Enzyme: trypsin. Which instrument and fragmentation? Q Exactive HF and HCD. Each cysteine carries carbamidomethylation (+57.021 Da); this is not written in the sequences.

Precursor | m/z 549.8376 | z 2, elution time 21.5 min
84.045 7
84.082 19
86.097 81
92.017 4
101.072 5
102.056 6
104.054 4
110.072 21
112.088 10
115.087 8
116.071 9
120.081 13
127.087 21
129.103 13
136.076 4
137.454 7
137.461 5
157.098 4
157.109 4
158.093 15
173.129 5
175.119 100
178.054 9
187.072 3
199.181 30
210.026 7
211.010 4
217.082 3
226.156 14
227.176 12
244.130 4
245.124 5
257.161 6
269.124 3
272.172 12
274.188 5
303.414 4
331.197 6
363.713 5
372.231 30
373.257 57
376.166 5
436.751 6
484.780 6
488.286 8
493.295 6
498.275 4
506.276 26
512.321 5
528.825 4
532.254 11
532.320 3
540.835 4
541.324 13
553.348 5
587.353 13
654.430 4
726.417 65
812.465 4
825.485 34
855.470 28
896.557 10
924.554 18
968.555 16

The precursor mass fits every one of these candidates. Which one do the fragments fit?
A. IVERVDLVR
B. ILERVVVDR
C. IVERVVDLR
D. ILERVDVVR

D, i.e. ILERVDVVR.

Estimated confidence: 99%
Assignments: y1 175.119, imm L/I 86.097, b6 726.417, y3 373.257, b7 825.485, y6++ 372.231, a2 199.181, y7-NH3 855.470, b8 924.554, y8-NH3 968.555, y1-NH3 158.093, y5 587.353, prec-NH3++ 541.324, b2 227.176, a8 896.557, imm R-NH3 112.088, y4 488.286, imm E-H2O 84.045, y8-NH3++ 484.780, y2-NH3 257.161, y8++ 493.295, y7++ 436.751, imm E 102.056, y2 274.188, b6++ 363.713, b4 512.321, prec-H2O++ 540.835, y1-H2O 157.109